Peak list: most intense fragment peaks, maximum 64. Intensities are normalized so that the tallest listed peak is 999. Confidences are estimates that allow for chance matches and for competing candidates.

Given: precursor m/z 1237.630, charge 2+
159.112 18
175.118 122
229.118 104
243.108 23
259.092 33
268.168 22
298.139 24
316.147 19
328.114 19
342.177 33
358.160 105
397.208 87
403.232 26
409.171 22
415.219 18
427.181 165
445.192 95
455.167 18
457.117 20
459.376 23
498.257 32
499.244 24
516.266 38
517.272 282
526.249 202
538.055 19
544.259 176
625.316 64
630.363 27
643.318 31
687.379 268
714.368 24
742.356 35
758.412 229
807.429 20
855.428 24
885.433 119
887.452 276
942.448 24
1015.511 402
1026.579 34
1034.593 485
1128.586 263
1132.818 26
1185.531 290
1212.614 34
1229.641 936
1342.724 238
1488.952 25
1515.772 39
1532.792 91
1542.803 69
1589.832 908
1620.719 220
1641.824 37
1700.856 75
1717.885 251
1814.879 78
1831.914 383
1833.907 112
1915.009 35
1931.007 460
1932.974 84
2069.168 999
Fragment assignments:
y1 +R	175.118
y3 +LD	403.232
y4 +N	517.272
y5 +I	630.363
y6 +G	687.379
y7 +A	758.412
y8 +E	887.452
y9 +Q	1015.511
y10 +L	1128.586
y11 +T	1229.641
y12 +I	1342.724
y13 +W(kyn)	1532.792
y14 +G	1589.832
y15 +Q	1717.885
y16 +N	1831.914
y17 +V	1931.007
b2 +VE	229.118
b3 +E	358.160
b4 +S	445.192
b5 +V	544.259
b6 +V	643.318
b8 +NQ	885.433
b9 +G	942.448
y11-NH3	1212.614
y13-NH3	1515.772
y15-NH3	1700.856
y16-NH3	1814.879
b4-H2O	427.181
b5-H2O	526.249
b6-H2O	625.316
a5	516.266
int. NQ	243.108
int. EE	259.092
int. ESV-H2O	298.139
int. ESV	316.147
int. VNQ	342.177
int. ESVV	415.219
Suggested sequence: VEESVVNQGW(kyn)ITLQEAGINLDR [0.90]
Modifications: oxidation to kynurenine on W10 | Calculated mass: 2473.2449 Da | Explained intensity: 70% | Backbone bonds with an ion: 19 of 21 | Protein: Bifunctional ligase/repressor BirA (birA, P06709) | Protein positions: 214-235 | Taxon: Escherichia coli | Residues the ladder does not order: V1-E2, L20-D21

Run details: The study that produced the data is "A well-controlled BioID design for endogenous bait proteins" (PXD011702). The sample is from Homo sapiens. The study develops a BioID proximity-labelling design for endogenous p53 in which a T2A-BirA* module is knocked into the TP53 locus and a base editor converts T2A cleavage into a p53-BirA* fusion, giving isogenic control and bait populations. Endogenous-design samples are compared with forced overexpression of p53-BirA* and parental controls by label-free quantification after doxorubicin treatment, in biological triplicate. Digestion of the proteins employed trypsin. Tandem mass spectra were obtained on Q Exactive. Fragment peaks have been charge-reduced to 1+ wherever their charge could be determined.